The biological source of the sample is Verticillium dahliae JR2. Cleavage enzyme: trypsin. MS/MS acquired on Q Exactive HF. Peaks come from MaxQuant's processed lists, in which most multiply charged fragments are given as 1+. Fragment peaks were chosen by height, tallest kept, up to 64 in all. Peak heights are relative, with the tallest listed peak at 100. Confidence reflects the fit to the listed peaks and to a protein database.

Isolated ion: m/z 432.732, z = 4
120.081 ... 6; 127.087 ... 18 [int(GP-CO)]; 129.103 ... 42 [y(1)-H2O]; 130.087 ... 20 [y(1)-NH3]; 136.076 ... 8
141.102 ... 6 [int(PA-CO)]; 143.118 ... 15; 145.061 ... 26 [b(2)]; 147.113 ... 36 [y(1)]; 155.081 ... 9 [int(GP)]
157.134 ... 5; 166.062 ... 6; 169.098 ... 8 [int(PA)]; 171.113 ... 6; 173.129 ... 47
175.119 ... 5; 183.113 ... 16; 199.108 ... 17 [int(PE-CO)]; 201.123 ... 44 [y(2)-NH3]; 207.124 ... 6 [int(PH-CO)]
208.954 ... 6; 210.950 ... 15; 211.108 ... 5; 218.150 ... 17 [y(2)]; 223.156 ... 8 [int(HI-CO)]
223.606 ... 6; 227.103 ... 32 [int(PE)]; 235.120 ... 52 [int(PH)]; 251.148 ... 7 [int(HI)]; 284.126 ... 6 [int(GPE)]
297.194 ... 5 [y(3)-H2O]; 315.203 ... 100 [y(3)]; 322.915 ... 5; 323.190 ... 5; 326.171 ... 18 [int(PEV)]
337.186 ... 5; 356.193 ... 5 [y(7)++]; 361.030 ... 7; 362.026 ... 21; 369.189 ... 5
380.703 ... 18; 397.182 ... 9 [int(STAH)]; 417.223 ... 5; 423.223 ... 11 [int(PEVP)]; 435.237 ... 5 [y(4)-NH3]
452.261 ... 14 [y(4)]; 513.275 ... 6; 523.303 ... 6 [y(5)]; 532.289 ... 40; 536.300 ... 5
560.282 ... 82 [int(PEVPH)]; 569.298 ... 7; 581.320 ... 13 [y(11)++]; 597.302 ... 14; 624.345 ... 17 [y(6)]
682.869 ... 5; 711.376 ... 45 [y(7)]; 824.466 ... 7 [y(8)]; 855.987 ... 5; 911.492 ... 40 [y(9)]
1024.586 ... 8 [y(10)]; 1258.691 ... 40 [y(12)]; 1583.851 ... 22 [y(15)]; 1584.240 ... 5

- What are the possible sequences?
  1. SGPEVPHISLSTAHPAK: 0.99